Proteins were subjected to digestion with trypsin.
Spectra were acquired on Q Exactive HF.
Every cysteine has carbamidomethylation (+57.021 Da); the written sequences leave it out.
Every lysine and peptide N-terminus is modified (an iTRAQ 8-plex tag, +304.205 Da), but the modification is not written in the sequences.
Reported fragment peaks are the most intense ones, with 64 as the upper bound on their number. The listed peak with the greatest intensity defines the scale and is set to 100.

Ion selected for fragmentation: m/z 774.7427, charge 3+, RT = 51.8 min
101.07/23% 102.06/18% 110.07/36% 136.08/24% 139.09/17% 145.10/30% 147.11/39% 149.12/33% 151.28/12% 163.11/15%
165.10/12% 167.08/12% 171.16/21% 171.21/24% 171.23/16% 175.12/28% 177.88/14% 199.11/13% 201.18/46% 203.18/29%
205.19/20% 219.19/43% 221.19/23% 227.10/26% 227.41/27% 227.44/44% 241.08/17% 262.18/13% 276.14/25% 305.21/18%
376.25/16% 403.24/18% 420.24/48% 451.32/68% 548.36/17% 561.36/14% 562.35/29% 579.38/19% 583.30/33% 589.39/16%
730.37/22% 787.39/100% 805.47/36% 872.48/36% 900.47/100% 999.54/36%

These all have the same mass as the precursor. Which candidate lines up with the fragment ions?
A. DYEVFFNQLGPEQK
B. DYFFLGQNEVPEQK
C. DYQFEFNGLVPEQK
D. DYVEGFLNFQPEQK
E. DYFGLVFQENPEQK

Select E (DYFGLVFQENPEQK).

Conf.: 99%
Assignments: 101.07: imm. Q, 102.06: imm. E, 136.08: imm. Y, 199.11: internal PE-28, 227.10: internal PE, 276.14: internal FQ, 305.21: cleaved tag, 403.24: y4(2+), 420.24: b1, 451.32: y1, 561.36: y2-18, 562.35: y2-17, 579.38: y2, 583.30: b2, 730.37: b3, 787.39: b4, 805.47: y4, 872.48: a5, 900.47: b5, 999.54: b6